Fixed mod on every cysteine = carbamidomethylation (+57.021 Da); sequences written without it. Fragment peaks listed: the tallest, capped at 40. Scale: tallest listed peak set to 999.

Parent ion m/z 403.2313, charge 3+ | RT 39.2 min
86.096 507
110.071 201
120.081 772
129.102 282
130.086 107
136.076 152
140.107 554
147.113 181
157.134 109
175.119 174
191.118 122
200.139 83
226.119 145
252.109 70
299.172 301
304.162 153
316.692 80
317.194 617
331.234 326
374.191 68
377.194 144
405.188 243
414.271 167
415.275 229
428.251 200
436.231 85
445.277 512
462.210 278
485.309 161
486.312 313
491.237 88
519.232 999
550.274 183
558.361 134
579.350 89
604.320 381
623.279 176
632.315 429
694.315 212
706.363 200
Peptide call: EGVHGGLINK(prop)K (prob. 40%) / other (prob. 60%)
Measured neutral mass: 1206.672 Da
Fragment ions: 519.232 = b6-H2O, 445.277 = y3, 86.096 = Imm-L/I, 632.315 = b7-H2O, 331.234 = y2, 299.172 = internal-NK(prop), 129.102 = y1-H2O, 462.210 = b5-H2O, 405.188 = b4-H2O, 110.071 = Imm-H, 428.251 = y3-NH3, 147.113 = y1, 558.361 = y4, 130.086 = y1-NH3, 252.109 = internal-HGG

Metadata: The study's record names Escherichia coli and Homo sapiens. Live, formaldehyde-fixed or fixed+permeabilized A549 cells labeled with 1 mM NHS ester for 30 min, Tris-quenched, formaldehyde reversed by boiling, SP3 cleanup, trypsin digest, C18 ZipTip; nanoLC C18 50 cm, Orbitrap Eclipse DDA stepped HCD. Sample conditions: strain: A549; material: cells; treatment: no fixation; dose: 1 mM labeling reagent; time: 30 min labeling; medium: Ham's F-12K with 10% FBS. Enzyme: trypsin. Instrument: Orbitrap Eclipse, HCD.